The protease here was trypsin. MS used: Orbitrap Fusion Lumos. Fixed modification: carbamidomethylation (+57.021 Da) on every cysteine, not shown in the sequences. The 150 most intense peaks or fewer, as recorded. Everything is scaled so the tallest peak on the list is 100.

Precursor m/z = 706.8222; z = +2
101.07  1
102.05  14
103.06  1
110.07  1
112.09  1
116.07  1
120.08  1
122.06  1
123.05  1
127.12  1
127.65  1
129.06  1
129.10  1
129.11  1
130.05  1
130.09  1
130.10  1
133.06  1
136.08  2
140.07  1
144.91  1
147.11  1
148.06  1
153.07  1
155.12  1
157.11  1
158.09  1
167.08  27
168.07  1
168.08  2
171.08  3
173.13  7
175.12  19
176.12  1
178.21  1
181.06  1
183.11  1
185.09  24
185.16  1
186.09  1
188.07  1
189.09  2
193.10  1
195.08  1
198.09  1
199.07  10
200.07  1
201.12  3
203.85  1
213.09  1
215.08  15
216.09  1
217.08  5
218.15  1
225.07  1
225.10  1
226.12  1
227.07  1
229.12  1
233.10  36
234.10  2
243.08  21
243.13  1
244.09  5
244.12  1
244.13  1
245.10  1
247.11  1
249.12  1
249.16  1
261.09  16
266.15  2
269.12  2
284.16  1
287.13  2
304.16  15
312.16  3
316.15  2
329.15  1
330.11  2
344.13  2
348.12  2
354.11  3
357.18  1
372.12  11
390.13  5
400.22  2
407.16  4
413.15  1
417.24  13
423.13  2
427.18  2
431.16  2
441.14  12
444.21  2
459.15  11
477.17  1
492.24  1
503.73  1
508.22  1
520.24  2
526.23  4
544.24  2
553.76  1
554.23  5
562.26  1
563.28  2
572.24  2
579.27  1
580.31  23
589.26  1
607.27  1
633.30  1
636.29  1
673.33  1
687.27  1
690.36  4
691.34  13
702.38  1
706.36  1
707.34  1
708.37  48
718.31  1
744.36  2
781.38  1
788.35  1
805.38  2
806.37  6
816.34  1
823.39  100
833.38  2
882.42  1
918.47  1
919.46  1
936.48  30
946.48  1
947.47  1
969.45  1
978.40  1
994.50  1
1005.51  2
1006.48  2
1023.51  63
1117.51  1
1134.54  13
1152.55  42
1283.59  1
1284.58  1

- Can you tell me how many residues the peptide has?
  A total of 11 residues.

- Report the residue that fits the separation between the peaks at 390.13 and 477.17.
  Observed 87.04, residue mass 87.03, matched to serine (S).

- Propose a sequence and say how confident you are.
  EMESIDQYIER
Match confidence: confident, 99%
Other contenders: -

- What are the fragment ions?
  175.12	y1
304.16	y2
417.24	y3
580.31	y4
823.39	y6
936.48	y7
1023.51	y8
1152.55	y9
1283.59	y10
261.09	b2
390.13	b3
477.17	b4
157.11	y1-H2O
158.09	y1-NH3
287.13	y2-NH3
400.22	y3-NH3
563.28	y4-NH3
690.36	y5-H2O
691.34	y5-NH3
805.38	y6-H2O
806.37	y6-NH3
918.47	y7-H2O
919.46	y7-NH3
1005.51	y8-H2O
1006.48	y8-NH3
1134.54	y9-H2O
633.30	y10-H2O++
243.08	b2-H2O
372.12	b3-H2O
459.15	b4-H2O
572.24	b5-H2O
687.27	b6-H2O
102.05	a1
233.10	a2
173.13	SI-CO internal
183.11	SI-H2O internal
189.09	ES-CO internal
199.07	ES-H2O internal
201.12	SI internal
217.08	ES internal
229.12	ID internal
243.13	IE internal
244.09	DQ internal
316.15	SID internal
330.11	MES-H2O internal
348.12	MES internal
357.18	IDQ internal
407.16	DQY internal
444.21	SIDQ internal
520.24	IDQY internal
101.07	imm(Q)
112.09	imm(R-NH3)
129.11	imm(R)
136.08	imm(Y)
103.06	a1 isotope
176.12	y1 isotope
200.07	ES-H2O internal isotope
234.10	a2 isotope
245.10	DQ internal isotope

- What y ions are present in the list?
  y1, y2, y3, y4, y6, y7, y8, y9 and y10.

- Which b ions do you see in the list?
  b2, b3 and b4.

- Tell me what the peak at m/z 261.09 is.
  Assignment for m/z 261.09: b2, i.e. the first 2 residues (EM), charge 1+.